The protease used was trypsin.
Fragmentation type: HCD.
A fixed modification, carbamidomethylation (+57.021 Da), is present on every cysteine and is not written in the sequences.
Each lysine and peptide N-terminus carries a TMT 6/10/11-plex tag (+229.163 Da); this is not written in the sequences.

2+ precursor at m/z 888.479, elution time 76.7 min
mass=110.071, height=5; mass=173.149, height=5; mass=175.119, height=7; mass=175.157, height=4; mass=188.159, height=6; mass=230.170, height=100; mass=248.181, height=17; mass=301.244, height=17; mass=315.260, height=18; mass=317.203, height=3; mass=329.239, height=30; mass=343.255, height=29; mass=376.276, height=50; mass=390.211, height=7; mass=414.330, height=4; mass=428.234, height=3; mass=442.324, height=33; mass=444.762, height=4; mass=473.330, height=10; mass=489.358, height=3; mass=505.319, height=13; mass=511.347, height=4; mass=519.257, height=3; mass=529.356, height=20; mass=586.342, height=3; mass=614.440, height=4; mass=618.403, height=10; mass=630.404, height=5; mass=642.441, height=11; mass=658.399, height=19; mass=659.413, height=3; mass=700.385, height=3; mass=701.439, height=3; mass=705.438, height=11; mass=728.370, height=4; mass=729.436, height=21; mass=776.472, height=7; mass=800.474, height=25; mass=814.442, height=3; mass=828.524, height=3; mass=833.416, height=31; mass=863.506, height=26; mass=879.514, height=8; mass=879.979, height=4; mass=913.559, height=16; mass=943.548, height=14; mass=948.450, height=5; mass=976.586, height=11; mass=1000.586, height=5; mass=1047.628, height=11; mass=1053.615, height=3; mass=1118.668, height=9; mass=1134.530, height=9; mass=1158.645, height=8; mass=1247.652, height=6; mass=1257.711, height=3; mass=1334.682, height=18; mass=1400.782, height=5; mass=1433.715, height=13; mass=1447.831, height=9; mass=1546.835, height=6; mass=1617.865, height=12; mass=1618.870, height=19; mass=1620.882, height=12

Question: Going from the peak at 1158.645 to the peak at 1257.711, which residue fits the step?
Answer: The observed gap, 99.066, agrees with the residue mass of valine (V), 99.068.

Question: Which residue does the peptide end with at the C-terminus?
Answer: Arginine [R].

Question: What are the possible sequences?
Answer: LVSLWDSQVEQSR [very strong]

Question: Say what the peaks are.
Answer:
| m/z | ion |
|---|---|
| 175.119 | y1 |
| 230.170 | whole tag |
| 315.260 | a1 |
| 343.255 | b1 |
| 390.211 | y3 |
| 414.330 | a2 |
| 442.324 | b2 |
| 511.347 | b3-H2O |
| 519.257 | y4 |
| 529.356 | b3 |
| 642.441 | b4 |
| 728.370 | y6-H2O |
| 828.524 | b5 |
| 833.416 | y7 |
| 879.979 | precursor-NH3++ |
| 943.548 | b6 |
| 948.450 | y8 |
| 1134.530 | y9 |
| 1158.645 | b8 |
| 1257.711 | b9 |
| 1433.715 | y12 |

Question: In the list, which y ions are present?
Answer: y1, y3, y4, y7, y8, y9 and y12.